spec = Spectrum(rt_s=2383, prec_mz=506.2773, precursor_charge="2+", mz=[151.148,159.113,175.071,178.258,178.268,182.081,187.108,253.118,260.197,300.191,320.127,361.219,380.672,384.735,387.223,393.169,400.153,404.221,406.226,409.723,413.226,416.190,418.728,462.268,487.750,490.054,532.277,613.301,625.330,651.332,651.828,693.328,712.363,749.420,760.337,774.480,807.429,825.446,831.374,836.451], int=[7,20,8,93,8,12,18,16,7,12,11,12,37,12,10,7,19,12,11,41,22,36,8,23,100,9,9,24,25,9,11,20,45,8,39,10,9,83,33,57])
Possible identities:
1) SVLSYTSVR, near certain
PTMs: none; Theoretical neutral mass: 1010.5397 Da; Precursor error: +0.4 ppm; Bonds covered: 5 of 8; Taxon: Homo sapiens; Order taken from the database: S1-V2, S7-R9
Peak identities: 159.113 (a2) | 187.108 (b2) | 300.191 (b3) | 361.219 (y3) | 387.223 (b4) | 404.221 (y7-H2O 2+) | 413.226 (y7 2+) | 462.268 (y4) | 532.277 (b5-H2O) | 625.330 (y5) | 651.332 (b6) | 712.363 (y6) | 807.429 (y7-H2O) | 825.446 (y7)

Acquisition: Sample species: Homo sapiens. No protease digestion was performed before the peptides were measured. MS instrument: Orbitrap Fusion Lumos | fragmentation: CID.